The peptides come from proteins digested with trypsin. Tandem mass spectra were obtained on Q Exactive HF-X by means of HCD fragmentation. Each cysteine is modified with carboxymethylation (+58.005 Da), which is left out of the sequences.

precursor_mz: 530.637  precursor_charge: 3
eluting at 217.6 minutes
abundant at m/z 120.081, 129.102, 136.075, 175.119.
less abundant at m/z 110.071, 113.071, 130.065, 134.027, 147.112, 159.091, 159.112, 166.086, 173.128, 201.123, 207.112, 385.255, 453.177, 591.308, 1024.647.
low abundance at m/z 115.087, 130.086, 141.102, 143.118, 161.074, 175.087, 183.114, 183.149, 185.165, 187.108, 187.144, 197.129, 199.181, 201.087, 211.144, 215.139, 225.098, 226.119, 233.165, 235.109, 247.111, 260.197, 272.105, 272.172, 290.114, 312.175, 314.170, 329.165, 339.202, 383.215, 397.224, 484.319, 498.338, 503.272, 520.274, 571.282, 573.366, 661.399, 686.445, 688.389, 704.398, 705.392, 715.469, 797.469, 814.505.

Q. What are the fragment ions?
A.
147.112  y_1
260.197  y_2
187.144  y_3++
573.366  y_5
686.445  y_6
814.505  y_7
1024.647  y_9
129.102  y_1-H2O
130.086  y_1-NH3
484.319  y_4-H2O
797.469  y_7-NH3
247.111  a_2
136.075  imm(Y)

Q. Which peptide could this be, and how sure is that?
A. {"ICKYPLQLAELLK": 0.99}

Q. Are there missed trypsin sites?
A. The peptide has 1, after K3.

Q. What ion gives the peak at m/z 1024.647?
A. That peak, m/z 1024.647, is y_9: the last 9 residues (PLQLAELLK), charge 1+.